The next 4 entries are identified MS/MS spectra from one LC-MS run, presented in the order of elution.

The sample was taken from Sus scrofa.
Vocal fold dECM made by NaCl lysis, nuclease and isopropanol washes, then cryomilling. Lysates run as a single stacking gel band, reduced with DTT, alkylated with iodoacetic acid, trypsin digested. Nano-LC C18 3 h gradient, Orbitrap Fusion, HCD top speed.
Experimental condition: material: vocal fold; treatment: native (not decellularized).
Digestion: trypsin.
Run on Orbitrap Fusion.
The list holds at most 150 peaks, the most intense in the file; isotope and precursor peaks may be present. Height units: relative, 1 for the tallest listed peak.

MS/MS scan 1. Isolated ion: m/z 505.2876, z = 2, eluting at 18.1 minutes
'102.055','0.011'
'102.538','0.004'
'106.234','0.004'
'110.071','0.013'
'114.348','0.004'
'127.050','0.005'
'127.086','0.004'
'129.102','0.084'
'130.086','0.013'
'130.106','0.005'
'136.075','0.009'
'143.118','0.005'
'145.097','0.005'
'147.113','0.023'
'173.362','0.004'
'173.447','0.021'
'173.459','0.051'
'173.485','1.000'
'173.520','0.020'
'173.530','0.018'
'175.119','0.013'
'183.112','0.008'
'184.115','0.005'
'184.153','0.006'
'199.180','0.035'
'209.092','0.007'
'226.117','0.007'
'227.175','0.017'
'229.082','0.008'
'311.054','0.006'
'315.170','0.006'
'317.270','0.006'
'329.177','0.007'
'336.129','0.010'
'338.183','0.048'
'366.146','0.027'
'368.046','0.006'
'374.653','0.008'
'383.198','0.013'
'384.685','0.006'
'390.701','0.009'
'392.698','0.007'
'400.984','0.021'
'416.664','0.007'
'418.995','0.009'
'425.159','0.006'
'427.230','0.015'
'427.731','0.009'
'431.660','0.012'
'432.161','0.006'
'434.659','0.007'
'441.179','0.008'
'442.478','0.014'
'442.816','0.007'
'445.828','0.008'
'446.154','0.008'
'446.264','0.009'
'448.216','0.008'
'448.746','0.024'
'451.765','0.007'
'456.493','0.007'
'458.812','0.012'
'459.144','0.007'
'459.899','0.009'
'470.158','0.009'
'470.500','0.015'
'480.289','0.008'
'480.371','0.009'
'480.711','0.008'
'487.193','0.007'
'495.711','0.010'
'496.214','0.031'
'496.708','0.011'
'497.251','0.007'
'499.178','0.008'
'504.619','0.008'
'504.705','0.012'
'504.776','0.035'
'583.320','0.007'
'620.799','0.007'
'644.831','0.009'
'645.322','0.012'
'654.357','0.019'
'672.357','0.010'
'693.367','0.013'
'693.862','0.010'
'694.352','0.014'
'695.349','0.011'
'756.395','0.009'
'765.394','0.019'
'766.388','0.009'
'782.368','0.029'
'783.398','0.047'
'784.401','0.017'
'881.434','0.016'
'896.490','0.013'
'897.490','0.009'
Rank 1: ILEAHVEAK
Posterior probability: 90%
Runners-up: none
PTMs: none
Mass error: +0.2 ppm
Peaks accounted for: 147.113 y1, 446.264 y4, 583.320 y5, 654.357 y6, 783.398 y7, 896.490 y8, 448.746 y8 2+, 227.175 b2, 129.102 y1-H2O, 130.086 y1-NH3, 329.177 y3-H2O, 765.394 y7-H2O, 383.198 y7-H2O 2+, 199.180 a2, 102.055 imm E, 110.071 imm H, 130.106 y1-H2O isotope, 784.401 y7 isotope, 897.490 y8 isotope

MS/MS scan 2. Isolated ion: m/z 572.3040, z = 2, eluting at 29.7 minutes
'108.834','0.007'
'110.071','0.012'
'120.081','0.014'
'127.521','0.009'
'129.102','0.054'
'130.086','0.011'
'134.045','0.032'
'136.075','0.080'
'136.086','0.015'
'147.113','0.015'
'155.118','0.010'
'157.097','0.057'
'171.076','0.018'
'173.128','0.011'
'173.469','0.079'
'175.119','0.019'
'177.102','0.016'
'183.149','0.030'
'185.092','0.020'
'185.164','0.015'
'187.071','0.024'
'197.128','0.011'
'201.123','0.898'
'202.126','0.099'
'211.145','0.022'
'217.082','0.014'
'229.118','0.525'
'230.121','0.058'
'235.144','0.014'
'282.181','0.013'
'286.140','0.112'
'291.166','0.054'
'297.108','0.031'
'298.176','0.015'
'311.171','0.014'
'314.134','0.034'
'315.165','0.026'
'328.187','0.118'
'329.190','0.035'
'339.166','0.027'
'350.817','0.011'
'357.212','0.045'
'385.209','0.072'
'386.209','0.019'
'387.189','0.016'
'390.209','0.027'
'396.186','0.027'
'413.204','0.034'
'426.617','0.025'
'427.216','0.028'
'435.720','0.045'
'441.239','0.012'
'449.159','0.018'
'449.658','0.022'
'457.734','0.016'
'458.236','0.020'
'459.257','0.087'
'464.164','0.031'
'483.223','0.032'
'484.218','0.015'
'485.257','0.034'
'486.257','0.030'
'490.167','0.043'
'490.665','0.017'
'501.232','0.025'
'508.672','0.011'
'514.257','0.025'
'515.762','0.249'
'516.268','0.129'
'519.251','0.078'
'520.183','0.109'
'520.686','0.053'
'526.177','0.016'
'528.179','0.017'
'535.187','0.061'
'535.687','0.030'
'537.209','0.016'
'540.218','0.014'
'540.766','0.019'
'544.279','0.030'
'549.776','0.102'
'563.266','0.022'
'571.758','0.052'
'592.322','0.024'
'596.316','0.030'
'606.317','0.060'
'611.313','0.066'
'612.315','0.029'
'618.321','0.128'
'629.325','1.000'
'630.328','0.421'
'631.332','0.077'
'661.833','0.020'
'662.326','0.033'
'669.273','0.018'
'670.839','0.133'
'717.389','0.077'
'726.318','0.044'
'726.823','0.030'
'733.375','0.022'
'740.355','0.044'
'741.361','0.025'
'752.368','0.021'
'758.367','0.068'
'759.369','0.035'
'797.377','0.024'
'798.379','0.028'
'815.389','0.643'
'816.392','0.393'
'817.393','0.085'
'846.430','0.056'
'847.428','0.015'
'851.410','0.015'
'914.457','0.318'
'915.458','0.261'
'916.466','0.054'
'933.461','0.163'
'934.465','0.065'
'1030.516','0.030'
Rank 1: LPSEVVEGSAR
Posterior probability: 90%
Runners-up: none
PTMs: none
Mass error: +0.3 ppm
Peaks accounted for: 175.119 y1, 390.209 y4, 519.251 y5, 618.321 y6, 717.389 y7, 846.430 y8, 933.461 y9, 1030.516 y10, 515.762 y10 2+, 211.145 b2, 298.176 b3, 427.216 b4, 458.236 y9-H2O 2+, 183.149 a2, 516.268 y10 2+ isotope, 847.428 y8 isotope, 934.465 y9 isotope

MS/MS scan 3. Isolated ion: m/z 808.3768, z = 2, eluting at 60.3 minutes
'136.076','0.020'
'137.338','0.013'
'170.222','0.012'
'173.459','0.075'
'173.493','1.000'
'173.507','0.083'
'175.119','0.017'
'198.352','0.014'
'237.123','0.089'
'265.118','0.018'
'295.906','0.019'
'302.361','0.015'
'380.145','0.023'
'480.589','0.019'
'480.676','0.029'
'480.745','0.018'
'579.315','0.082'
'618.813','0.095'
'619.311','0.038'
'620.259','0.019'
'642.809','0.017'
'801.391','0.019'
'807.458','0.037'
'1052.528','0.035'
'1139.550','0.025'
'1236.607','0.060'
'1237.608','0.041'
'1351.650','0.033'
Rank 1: TYDPSGDSTLPTFSK
Posterior probability: 90%
Runners-up: none
PTMs: none
Mass error: -1.4 ppm
Peaks accounted for: 579.315 y5, 1052.528 y10, 1139.550 y11, 1236.607 y12, 618.813 y12 2+, 1351.650 y13, 265.118 b2, 380.145 b3, 237.123 a2, 136.076 imm Y, 619.311 y12 2+ isotope, 1237.608 y12 isotope

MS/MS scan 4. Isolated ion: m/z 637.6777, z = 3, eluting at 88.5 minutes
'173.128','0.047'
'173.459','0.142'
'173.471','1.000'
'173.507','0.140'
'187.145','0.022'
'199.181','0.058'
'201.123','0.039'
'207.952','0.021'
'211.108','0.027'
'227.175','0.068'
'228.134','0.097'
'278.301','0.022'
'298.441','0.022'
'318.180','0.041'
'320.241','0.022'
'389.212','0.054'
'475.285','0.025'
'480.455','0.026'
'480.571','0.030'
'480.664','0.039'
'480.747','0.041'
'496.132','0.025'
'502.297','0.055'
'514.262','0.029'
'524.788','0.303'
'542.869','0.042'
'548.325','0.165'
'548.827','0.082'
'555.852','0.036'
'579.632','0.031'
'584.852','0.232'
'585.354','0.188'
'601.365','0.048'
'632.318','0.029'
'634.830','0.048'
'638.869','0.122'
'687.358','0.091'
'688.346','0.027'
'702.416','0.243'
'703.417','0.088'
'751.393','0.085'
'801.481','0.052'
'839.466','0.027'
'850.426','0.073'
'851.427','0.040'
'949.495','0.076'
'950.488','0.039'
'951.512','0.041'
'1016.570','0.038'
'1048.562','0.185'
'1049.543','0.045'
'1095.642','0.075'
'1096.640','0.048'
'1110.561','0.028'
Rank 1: INLDGLGPDNTVTVIAGNK
Posterior probability: 90%
Runners-up: none
PTMs: none
Mass error: +0.2 ppm
Peaks accounted for: 318.180 y3, 389.212 y4, 502.297 y5, 601.365 y6, 702.416 y7, 801.481 y8, 1016.570 y10, 228.134 b2, 634.830 y13-NH3 2+, 211.108 b2-NH3, 703.417 y7 isotope